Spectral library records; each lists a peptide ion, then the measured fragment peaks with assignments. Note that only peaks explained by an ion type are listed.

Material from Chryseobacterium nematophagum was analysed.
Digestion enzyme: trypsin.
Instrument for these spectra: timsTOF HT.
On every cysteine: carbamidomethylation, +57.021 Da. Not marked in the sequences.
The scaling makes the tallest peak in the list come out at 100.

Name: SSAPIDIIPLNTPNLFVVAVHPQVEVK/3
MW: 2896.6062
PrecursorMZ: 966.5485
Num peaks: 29
326.1712 6 int(PID)
426.2352 4 int(PLNT)
439.2551 6 int(PIDI)
552.3430 8 int(PIDII)
553.2607 3 b6-H2O
571.2761 3 b6
637.3301 2 int(PLNTPN)
666.3466 12 b7-H2O
684.3561 20 b7
699.4050 8 y6
779.4287 10 b8-H2O
797.4433 7 b8
836.4599 3 y7
888.9946 2 y16 2+
908.5272 2 y25 3+
935.5227 2 y8
1006.5778 2 y9
1105.6399 5 y10
1107.6395 8 y20 2+
1108.1378 14 y20 2+ M+1
1204.7054 2 y11
1675.9596 2 y15
1891.0547 6 y17
2004.1326 3 y18
2083.1641 6 y19-H2O
2101.1824 100 y19
2327.3408 5 y21
2442.3879 6 y22
2652.5339 12 y24
Confidence: 99%

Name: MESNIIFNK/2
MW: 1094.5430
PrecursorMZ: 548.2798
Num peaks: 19
233.0940 7 a2
261.1533 4 y2
261.1607 7 y4 2+
315.1671 4 int(SNI)
348.1193 4 b3
408.2236 38 y3
428.2532 11 int(SNII)
444.1521 5 b4-H2O
444.2079 7 int(ESNI)
462.1681 7 b4
504.2795 4 y4-NH3
521.3089 21 y4
575.2465 11 b5
634.3979 16 y5
748.4420 15 y6
817.4551 5 y7-H2O
835.4688 100 y7
946.5042 8 y8-H2O
964.5133 37 y8
Confidence: 99%

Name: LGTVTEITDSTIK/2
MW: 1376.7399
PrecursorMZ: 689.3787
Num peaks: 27
254.1488 6 b3-H2O
272.1601 5 b3
343.2337 3 y3-H2O
353.2162 5 b4-H2O
361.2437 3 y3
448.2761 7 y4
454.2639 7 b5-H2O
472.2747 3 b5
563.3042 8 y5
583.3099 14 b6-H2O
623.8267 4 y12-H2O 2+
646.3388 3 y6-H2O
664.3525 29 y6
696.3887 2 b7-H2O
714.4038 3 b7
777.4374 42 y7
797.4504 2 b8-H2O
906.4784 38 y8
989.5122 7 y9-H2O
1007.5264 100 y9
1088.5802 4 y10-H2O
1106.5964 23 y10
1189.6317 26 y11-H2O
1207.6455 7 y11
1246.6543 6 y12-H2O
1264.6583 8 y12
1377.7493 29 precursor
Confidence: 99%